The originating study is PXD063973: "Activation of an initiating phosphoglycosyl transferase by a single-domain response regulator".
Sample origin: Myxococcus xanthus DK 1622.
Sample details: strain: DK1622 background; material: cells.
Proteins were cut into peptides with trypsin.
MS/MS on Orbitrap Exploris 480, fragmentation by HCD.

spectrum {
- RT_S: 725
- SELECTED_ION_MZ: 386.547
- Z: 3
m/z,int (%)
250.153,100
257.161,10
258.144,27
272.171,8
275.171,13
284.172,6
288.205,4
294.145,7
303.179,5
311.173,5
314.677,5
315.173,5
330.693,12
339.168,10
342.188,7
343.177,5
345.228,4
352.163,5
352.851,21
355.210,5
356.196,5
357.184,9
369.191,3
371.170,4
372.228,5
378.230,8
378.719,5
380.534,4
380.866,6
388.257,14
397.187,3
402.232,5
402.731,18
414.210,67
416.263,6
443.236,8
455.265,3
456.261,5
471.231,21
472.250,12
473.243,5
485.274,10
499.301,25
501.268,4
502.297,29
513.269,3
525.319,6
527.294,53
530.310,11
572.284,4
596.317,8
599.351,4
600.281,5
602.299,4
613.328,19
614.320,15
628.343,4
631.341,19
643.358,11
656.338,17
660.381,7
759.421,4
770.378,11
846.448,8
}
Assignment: AREGLENLQK
Assignment confidence: firm
Next best: n/a
Modifications: none; Molecular formula: C48H84N16O17; Monoisotopic mass: 1156.6200 Da; Intensity explained: 45%; Cleavages seen: 6 of 9; Source protein: FHA domain/tetratricopeptide repeat protein (MXAN_2520, Q1D9D4); Observed mass: 1156.619 Da; Stretches of unproven order: A1-E3, Q9-K10
Peak annotations: 275.171 = y2; 388.257 = y3; 502.297 = y4; 631.341 = y5; 357.184 = b3; 414.210 = b4; 527.294 = b5; 656.338 = b6; 770.378 = b7; 257.161 = y2-H2O; 258.144 = y2-NH3; 485.274 = y4-NH3; 613.328 = y5-H2O; 614.320 = y5-NH3; 397.187 = b4-NH3; 499.301 = a5; 628.343 = a6
Probably mixed in: ARNEEPSYAGLAHK/4 at m/z 386.45, with 284.172 = y2; 342.188 = b3; 355.210 = y3; 471.231 = b4; 846.448 = y8